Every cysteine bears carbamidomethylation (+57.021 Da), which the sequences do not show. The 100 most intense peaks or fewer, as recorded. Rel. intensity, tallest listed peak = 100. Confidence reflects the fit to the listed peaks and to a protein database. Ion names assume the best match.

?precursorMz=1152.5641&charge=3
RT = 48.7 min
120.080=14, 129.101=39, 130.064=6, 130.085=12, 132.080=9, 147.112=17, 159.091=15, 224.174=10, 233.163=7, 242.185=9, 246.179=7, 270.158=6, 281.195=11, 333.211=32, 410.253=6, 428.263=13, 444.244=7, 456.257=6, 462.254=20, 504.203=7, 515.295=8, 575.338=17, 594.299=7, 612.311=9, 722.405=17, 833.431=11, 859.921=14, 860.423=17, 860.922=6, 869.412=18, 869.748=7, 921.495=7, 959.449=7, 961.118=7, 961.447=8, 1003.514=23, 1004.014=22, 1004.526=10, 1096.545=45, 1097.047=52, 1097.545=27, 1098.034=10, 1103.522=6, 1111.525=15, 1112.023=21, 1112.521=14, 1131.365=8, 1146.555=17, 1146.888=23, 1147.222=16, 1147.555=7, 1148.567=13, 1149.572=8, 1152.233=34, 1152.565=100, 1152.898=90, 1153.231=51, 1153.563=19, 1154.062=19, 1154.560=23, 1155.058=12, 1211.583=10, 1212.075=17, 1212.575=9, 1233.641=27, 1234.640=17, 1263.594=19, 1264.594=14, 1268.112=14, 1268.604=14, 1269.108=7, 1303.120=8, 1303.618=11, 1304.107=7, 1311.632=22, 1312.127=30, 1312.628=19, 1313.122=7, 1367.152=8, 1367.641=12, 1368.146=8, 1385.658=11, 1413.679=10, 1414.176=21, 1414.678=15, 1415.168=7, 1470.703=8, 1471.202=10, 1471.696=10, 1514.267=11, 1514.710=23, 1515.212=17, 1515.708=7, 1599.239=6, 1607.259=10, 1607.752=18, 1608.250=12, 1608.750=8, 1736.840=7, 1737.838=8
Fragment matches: 147.112 y(1) +K | 246.179 y(2) +V | 333.211 y(3) +S | 462.254 y(4) +E | 575.338 y(5) +L | 722.405 y(6) +F | 921.495 y(8) +AQ | 1233.641 y(11) +PTN | 1736.840 y(15) | 1003.514 y(17)^2+ +LR | 1096.545 y(19)^2+ +GE | 1211.583 y(21)^2+ +DD | 1268.112 y(22)^2+ +L | 1311.632 y(23)^2+ +S | 1413.679 y(25)^2+ +GF | 1470.703 y(26)^2+ +N | 1607.259 y(28)^2+ +WS | 242.185 b(2) +KL | 428.263 b(3) +W | 515.295 b(4) +S | 833.431 b(7) +NGF | 1148.567 b(10) +SLD | 1263.594 b(11) +D | 859.921 b(15)^2+ | 1111.525 b(19)^2+ | 1303.120 b(23)^2+ | 1367.152 b(24)^2+ +Q | 129.101 y(1)-H2O | 130.085 y(1)-NH3 | 444.244 y(4)-H2O | 224.174 b(2)-H2O | 410.253 b(3)-H2O | 612.311 b(5)-NH3 | 1146.555 precursor-NH3^3+ | 1152.233 precursor^3+ | 456.257 internal GELR | 504.203 internal PYNE | 120.080 F immonium | 159.091 W immonium | 860.423 b(15)^2+ iso1 | 860.922 b(15)^2+ iso2 | 1004.014 y(17)^2+ iso1 | 1097.047 y(19)^2+ iso1 | 1097.545 y(19)^2+ iso2 | 1112.023 b(19)^2+ iso1 | 1112.521 b(19)^2+ iso2 | 1146.888 precursor-NH3^3+ iso1 | 1147.222 precursor-NH3^3+ iso2 | 1147.555 precursor-NH3^3+ iso3 | 1149.572 b(10) iso1 | 1152.565 precursor^3+ iso1 | 1152.898 precursor^3+ iso2 | 1153.231 precursor^3+ iso3 | 1212.075 y(21)^2+ iso1 | 1212.575 y(21)^2+ iso2 | 1234.640 y(11) iso1 | 1264.594 b(11) iso1 | 1268.604 y(22)^2+ iso1 | 1269.108 y(22)^2+ iso2 | 1303.618 b(23)^2+ iso1 | 1312.127 y(23)^2+ iso1 | 1312.628 y(23)^2+ iso2 | 1313.122 y(23)^2+ iso3 | 1414.176 y(25)^2+ iso1 | 1414.678 y(25)^2+ iso2 | 1471.202 y(26)^2+ iso1 | 1471.696 y(26)^2+ iso2 | 1607.752 y(28)^2+ iso1 | 1608.250 y(28)^2+ iso2 | 1608.750 y(28)^2+ iso3 | 1737.838 y(15) iso1
Leading candidate: KLWSNGFSLDDGELRPYNEPTNAQFLESVK as its M+1 isotope
Conf.: strong
Mods: none; Calculated monoisotopic mass: 3453.6841 Da; Bond coverage: 20 of 29; Protein: UBX domain-containing protein 2B (UBXN2B, Q14CS0); Species: Homo sapiens; Observed mass: 3454.670 Da (M+1 peak)

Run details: The sample was sourced from Homo sapiens. Frag. method: HCD.